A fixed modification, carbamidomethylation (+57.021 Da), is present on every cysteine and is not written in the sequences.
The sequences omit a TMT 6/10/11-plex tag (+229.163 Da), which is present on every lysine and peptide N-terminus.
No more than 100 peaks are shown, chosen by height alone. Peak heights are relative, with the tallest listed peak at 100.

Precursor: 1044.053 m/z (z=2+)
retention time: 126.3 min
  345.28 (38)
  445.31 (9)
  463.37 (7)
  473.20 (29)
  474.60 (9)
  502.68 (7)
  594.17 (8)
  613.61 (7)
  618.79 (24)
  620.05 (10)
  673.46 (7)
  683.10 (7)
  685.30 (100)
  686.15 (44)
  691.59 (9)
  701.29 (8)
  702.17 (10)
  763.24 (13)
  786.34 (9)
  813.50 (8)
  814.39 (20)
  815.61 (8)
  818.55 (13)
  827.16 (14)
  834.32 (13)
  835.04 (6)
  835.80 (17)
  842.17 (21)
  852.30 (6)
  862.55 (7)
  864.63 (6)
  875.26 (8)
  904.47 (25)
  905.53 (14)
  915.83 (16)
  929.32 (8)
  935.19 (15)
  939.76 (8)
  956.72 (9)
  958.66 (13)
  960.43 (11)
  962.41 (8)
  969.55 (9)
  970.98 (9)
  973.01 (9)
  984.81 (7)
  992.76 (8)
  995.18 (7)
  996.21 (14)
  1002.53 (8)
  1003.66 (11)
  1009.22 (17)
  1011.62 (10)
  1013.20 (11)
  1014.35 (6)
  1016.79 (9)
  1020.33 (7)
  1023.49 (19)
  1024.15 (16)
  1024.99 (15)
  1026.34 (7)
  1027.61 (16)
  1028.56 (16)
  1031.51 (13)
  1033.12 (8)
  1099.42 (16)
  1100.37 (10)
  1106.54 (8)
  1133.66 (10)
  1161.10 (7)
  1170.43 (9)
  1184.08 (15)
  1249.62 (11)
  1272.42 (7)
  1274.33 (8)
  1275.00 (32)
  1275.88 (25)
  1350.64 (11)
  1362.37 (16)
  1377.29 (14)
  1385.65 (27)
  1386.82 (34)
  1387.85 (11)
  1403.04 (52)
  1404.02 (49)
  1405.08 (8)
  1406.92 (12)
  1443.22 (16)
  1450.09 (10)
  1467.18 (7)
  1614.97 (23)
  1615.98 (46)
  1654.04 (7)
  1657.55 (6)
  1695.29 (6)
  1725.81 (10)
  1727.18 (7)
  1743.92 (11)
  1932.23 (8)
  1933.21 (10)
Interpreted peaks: 834.32 y8, 1275.00 y12, 1403.04 y13 +Q, 702.17 y13^2, 1614.97 y15 +PD, 345.28 b1 +D, 473.20 b2 +Q, 685.30 b4 +PD, 813.50 b5 +Q, 1023.49 b7 +PI, 463.37 y4-17, 1106.54 b8-18, 445.31 a2, 686.15 b4 isotope, 1275.88 y12 isotope, 1404.02 y13 isotope
ID: DQPDQPITEAGILSFAR - near certain, 99%
Formula: C89[13C]4H148N23[15N]O30
Explained intensity: 32%
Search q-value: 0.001
From protein: Ubiquitin-like domain-containing protein (PAPYR_2218, A0ABQ8UPV4)
Species: Paratrimastix pyriformis

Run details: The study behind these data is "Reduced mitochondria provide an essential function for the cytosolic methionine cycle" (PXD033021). Sample source (organism): Paratrimastix pyriformis. Experimental condition: material: cells; tmt channels: differential centrifugation subcellular fractions (LOPIT). Proteolysis: trypsin. Tandem mass spectra were obtained on Orbitrap Fusion by means of CID fragmentation. Fragment m/z values are accurate only to about 0.5.